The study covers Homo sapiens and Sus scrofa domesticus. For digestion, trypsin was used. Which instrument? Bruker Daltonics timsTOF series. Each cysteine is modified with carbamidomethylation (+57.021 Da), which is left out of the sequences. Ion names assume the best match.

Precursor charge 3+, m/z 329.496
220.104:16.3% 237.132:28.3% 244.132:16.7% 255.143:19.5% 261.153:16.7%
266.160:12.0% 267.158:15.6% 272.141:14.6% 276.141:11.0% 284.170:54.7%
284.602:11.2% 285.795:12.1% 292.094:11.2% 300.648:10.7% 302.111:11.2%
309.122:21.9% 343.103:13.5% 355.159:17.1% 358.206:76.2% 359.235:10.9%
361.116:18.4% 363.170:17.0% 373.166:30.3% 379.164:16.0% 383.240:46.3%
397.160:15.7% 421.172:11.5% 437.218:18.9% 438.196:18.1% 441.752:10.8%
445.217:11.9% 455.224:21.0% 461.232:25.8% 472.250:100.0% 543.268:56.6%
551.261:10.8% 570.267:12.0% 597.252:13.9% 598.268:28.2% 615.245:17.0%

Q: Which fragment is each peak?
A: b2+ 244.132, y2-H2O+ 266.160, y4++ 272.141, y2+ 284.170, b3-H2O+ 355.159, internal-EAC 361.116, y6-H2O++ 363.170, b3+ 373.166, y3+ 383.240, y4+ 543.268

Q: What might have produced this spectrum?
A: DKEACVHK (confidence 0.99)

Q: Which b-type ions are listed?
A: b2 and b3.

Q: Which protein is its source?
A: Serotransferrin (TF, P02787, Homo sapiens), residues 611 to 618.